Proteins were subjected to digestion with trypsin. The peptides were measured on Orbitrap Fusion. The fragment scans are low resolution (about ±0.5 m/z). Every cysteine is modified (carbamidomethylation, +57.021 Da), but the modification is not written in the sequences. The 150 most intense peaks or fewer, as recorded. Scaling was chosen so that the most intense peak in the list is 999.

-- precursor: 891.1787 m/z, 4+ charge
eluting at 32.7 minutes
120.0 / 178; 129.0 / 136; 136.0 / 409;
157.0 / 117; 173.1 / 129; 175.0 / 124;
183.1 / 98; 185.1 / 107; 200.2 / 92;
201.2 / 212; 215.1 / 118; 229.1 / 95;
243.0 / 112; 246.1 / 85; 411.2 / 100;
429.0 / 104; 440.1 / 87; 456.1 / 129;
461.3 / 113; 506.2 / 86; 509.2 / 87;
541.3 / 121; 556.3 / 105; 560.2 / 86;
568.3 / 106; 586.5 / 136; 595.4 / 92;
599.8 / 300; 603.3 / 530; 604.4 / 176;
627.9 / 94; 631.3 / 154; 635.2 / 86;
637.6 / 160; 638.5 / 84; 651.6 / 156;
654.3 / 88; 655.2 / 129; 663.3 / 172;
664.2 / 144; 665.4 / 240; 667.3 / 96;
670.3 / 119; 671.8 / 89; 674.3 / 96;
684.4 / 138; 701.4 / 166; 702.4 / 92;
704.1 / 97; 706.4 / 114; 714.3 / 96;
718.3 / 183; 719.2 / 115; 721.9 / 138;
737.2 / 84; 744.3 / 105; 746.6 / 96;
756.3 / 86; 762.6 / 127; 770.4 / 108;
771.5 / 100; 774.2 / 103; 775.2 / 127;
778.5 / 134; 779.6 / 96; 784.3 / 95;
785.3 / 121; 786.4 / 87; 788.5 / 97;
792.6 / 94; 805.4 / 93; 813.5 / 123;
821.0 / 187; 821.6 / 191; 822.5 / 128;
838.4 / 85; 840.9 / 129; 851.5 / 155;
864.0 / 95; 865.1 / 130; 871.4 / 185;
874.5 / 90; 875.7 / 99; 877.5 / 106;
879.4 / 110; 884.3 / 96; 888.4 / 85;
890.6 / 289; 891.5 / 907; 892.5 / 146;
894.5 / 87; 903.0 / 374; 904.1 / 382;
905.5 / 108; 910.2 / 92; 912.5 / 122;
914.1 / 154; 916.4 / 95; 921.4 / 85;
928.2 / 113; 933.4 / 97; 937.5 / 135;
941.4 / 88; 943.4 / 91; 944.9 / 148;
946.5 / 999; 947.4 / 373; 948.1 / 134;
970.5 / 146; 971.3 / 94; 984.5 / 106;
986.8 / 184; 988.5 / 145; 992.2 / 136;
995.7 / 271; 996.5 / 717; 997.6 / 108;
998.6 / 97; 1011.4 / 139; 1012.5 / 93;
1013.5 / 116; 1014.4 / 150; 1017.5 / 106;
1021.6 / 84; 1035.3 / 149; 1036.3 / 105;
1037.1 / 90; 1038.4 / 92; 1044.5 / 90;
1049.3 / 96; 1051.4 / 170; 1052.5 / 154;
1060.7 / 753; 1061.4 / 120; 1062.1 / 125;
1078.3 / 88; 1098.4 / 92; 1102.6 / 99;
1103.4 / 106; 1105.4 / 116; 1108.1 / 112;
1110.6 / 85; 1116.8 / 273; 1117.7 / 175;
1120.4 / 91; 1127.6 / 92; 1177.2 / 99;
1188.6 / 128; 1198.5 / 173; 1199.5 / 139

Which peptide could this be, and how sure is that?
#1 LADDTHPATLYMLEVSYTSQHHFWDFPALR [high, 99%]

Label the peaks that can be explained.
120.0	Imm-F
136.0	Imm-Y
175.0	y1+
185.1	b2+
456.1	y4+
599.8	b11++
603.3	y5+
604.4	y5+ iso1
718.3	y6+
879.4	b16++
903.0	y14++
904.1	y7+
946.5	y15++
1011.4	b18++
1051.4	y8+
1060.7	y17++
1188.6	y9+
1198.5	b11+
1199.5	b11+ iso1